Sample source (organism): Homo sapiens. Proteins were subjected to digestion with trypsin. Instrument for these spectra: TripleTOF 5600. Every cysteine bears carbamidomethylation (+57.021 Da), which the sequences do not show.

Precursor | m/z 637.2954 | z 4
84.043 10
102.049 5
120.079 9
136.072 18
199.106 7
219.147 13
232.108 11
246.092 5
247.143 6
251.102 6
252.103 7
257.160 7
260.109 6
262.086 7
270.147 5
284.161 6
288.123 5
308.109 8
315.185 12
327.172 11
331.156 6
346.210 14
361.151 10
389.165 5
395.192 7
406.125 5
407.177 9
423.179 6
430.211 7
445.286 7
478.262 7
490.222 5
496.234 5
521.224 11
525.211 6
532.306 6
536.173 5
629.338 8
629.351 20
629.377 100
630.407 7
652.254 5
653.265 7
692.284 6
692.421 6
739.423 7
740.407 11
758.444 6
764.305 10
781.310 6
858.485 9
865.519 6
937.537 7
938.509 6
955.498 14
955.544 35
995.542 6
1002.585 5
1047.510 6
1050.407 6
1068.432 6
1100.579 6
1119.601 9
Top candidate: VFCNMETGETCVYPTQPSVAQK - almost certain
PTMs: only the fixed ones
Elemental formula: C108H168N28O37S3
Calculated mass: 2545.1287 Da
Error: +9.3 ppm
Bonds covered: 11 of 21
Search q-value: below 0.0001
Protein match: Collagen alpha-1(I) chain (COL1A1, P02452)
Protein positions: 1289-1310
Protein's organism: Homo sapiens
Marked peaks:
ion	m/z
immonium F	120.079
a2	219.147
b2	247.143
y2-H2O	257.160
int PSV	284.161
y6++	315.185
y3	346.210
b3-H2O	389.165
int CNM	406.125
b3	407.177
y4	445.286
y9++	478.262
b4	521.224
y5	532.306
y6	629.351
b5	652.254
y7-H2O	739.423
y7-NH3	740.407
b6	781.310
y9-NH3	938.509
b9-H2O	1050.407
b9	1068.432
y10-H2O	1100.579